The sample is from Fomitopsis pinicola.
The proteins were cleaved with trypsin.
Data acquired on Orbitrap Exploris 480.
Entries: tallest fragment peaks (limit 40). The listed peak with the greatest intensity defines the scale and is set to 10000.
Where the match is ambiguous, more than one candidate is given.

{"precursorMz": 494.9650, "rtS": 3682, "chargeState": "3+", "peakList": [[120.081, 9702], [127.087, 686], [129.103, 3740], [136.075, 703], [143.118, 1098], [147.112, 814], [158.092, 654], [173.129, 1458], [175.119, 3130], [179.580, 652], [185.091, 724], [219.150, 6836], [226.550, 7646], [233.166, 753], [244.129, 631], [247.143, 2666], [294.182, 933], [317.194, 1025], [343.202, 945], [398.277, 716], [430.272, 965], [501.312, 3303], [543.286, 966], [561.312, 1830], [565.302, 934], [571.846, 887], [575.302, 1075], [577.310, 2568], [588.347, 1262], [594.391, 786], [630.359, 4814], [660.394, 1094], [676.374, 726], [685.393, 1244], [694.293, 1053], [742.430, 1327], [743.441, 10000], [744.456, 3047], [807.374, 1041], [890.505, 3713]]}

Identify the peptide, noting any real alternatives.
KVGIPVFGPSALAAR
Estimated confidence: 0.99

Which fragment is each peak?
120.08 [imm. F], 158.09 [y1-NH3], 175.12 [y1], 317.19 [y3], 343.20 [y7²⁺], 398.28 [b4], 430.27 [y4], 501.31 [y5], 588.35 [y6], 594.39 [b6], 685.39 [y7], 742.43 [y8]

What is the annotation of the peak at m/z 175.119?
It is y1 at m/z 175.119: the last residue (R), charge 1+.

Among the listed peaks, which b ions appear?
b4 and b6.

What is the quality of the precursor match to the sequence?
The calculated m/z equals 494.9646; accordingly, the error equals +0.9 ppm.